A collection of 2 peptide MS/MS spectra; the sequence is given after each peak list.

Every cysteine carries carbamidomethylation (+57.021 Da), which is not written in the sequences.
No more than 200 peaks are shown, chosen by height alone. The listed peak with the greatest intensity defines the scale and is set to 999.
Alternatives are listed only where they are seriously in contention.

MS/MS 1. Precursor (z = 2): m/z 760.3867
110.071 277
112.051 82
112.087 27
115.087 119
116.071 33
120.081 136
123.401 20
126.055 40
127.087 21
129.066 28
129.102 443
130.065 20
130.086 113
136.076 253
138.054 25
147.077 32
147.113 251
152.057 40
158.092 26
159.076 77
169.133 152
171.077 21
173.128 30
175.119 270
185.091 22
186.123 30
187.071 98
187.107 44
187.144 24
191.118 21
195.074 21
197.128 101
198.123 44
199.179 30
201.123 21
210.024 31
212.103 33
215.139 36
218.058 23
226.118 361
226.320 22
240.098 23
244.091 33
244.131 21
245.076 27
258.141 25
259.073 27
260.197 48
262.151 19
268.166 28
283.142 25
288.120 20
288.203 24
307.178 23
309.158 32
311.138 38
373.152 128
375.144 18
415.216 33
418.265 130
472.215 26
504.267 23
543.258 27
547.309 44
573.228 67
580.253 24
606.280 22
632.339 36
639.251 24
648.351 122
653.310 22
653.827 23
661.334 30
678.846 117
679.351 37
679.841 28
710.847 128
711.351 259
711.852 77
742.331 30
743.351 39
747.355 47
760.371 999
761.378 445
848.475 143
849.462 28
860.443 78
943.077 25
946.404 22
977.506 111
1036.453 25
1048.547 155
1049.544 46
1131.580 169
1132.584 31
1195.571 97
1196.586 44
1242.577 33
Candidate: VPQM[+15.9949]AESITEGTLK
Probability correct: 99%
Chemical formula: C64H110N16O24S; Mass error: -0.7 ppm; Backbone bonds with an ion: 11 of 13; Residues the ladder does not order: S7-I8, G11-T12
Explained peaks: 129.102 y1-H2O | 130.086 y1-NH3 | 147.113 y1 | 169.133 a2 | 197.128 b2 | 260.197 y2 | 288.120 AES internal | 307.178 b3-H2O | 373.152 PQM[+15.9949] internal | 418.265 y4 | 472.215 b4 | 543.258 b5 | 547.309 y5 | 573.228 PQM[+15.9949]AE internal | 648.351 y6 | 653.310 y12-H2O++ | 710.847 y13++ | 848.475 y8 | 977.506 y9 | 1048.547 y10 | 1049.544 y10 13C | 1131.580 y11-CH4SO | 1132.584 y11-CH4SO 13C | 1195.571 y11 | 1242.577 b12-H2O

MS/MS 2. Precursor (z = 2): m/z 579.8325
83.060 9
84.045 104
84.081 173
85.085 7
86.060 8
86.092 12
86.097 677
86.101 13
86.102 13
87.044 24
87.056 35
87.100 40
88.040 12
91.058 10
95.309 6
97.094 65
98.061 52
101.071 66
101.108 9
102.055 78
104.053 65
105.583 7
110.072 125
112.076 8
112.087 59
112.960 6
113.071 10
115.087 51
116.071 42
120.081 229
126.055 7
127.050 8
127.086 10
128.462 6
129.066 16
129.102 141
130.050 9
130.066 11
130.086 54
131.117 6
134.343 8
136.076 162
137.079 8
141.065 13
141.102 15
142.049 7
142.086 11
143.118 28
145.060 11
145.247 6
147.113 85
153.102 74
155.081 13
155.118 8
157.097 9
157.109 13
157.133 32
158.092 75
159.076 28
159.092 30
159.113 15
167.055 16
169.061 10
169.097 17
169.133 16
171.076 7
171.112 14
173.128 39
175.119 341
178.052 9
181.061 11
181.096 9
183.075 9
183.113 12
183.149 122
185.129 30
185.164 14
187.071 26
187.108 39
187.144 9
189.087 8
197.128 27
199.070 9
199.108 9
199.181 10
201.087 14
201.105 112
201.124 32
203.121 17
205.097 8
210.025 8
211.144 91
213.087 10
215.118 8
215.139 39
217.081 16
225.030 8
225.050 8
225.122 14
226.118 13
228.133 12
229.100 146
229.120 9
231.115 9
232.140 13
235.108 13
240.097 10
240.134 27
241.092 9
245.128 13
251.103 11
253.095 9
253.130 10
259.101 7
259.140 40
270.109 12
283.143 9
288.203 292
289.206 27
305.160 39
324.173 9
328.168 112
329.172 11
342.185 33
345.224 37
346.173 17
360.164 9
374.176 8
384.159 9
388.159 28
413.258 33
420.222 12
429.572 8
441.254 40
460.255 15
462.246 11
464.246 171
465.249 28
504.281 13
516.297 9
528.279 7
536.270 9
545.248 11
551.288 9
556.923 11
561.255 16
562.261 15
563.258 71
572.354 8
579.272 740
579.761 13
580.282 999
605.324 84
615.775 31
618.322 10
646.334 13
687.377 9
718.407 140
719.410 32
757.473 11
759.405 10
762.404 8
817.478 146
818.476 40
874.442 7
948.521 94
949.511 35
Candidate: LPMVITTDLR
Probability correct: 99%
Chemical formula: C51H91N13O15S; Mass error: +2.3 ppm; Backbone bonds with an ion: 7 of 9; Residues the ladder does not order: L1-P2, T7-D8
Explained peaks: 86.097 immonium L/I | 88.040 immonium D | 104.053 immonium M | 112.087 immonium R-NH3 | 157.109 y1-H2O | 158.092 y1-NH3 | 175.119 y1 | 183.149 a2 | 211.144 b2 | 288.203 y2 | 289.206 y2 13C | 324.173 b3-H2O | 328.168 PMV internal | 329.172 PMV internal 13C | 342.185 b3 | 413.258 a4 | 441.254 b4 | 504.281 y4 | 605.324 y5 | 718.407 y6 | 719.410 y6 13C | 817.478 y7 | 818.476 y7 13C | 948.521 y8

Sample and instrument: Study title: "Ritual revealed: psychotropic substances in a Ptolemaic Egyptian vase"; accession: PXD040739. The sample: material: archaeological vase residue (pulverized pottery); extract: SDS digest with trypsin (S-Trap). Proteins were subjected to digestion with trypsin. MS instrument: Q Exactive Plus | fragmentation: HCD.